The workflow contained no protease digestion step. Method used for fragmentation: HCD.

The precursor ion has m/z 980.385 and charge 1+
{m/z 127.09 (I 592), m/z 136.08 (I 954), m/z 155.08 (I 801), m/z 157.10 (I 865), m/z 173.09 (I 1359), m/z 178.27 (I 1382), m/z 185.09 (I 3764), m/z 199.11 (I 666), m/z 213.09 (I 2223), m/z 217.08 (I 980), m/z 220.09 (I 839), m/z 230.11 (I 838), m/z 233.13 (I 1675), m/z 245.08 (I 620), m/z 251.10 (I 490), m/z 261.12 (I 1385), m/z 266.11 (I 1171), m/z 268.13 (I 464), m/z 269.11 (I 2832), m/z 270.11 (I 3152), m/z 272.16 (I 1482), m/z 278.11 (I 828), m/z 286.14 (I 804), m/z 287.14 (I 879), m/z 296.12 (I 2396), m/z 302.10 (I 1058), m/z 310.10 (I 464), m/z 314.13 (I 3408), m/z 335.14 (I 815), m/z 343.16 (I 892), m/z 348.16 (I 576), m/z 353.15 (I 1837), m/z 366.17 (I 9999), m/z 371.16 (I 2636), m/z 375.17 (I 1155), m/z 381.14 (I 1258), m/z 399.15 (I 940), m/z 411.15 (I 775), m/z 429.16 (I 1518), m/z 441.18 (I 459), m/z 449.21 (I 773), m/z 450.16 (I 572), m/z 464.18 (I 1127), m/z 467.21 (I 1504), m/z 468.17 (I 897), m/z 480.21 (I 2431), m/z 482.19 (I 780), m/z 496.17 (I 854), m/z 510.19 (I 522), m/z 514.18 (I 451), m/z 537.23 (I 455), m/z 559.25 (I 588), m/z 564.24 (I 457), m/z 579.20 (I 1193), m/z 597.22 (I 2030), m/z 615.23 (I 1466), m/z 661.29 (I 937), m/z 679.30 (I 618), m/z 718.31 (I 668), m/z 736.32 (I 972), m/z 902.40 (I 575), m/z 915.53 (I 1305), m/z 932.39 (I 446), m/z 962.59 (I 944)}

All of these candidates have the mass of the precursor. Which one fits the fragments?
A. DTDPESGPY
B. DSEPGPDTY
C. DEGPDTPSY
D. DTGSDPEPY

Answer: C

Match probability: 99%
Fragment ions: 136.08 [imm. Y] | 217.08 [a2] | 245.08 [b2] | 251.10 [y2-H2O] | 268.13 [internal TPS-H2O] | 269.11 [y2] | 270.11 [internal GPD] | 286.14 [internal TPS] | 296.12 [internal PDT-H2O] | 302.10 [b3] | 314.13 [internal PDT] | 348.16 [y3-H2O] | 366.17 [y3] | 371.16 [a4] | 381.14 [b4-H2O] | 399.15 [b4] | 449.21 [y4-H2O] | 467.21 [y4] | 496.17 [b5-H2O] | 514.18 [b5] | 564.24 [y5-H2O] | 597.22 [b6-H2O] | 615.23 [b6] | 661.29 [y6-H2O] | 679.30 [y6] | 718.31 [y7-H2O] | 736.32 [y7]